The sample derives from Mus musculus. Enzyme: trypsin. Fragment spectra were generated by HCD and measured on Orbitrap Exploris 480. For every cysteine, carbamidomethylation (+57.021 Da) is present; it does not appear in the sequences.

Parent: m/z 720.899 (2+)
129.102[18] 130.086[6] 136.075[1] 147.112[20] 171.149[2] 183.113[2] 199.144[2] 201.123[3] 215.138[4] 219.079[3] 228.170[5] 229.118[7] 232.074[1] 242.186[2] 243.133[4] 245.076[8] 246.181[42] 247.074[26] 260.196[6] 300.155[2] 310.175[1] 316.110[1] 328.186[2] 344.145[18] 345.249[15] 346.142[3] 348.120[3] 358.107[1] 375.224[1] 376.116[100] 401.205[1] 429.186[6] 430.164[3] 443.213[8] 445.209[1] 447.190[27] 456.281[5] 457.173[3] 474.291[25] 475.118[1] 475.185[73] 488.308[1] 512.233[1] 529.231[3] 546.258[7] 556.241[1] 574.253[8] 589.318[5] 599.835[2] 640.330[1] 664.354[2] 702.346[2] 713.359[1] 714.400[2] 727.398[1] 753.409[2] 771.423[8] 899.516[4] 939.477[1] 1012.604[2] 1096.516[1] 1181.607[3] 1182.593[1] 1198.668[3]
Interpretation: IEGELKGPELDLK
Probability correct: 0.90
Close rivals: none close
Mods: none
Chemical formula: C64H109N15O22
Calculated monoisotopic mass: 1439.7872 Da
Explained intensity: 18%
Backbone bonds with an ion: 11 of 12
From protein: AHNAK nucleoprotein (Ahnak, E9Q616)
Species: Mus musculus
Neutral mass: 1439.783 Da
Residues the ladder does not order: P8-E9
Interpreted peaks: y1-H2O 129.102, y1-NH3 130.086, y1 147.112, a2 215.138, y2-H2O 242.186, b2 243.133, y2 260.196, b3 300.155, y3 375.224, y4 488.308, y11^2 599.835, y12^2 664.354, y6 714.400, b7 727.398, y7-H2O 753.409, y7 771.423, y8 899.516, y9 1012.604, b11 1181.607, y11 1198.668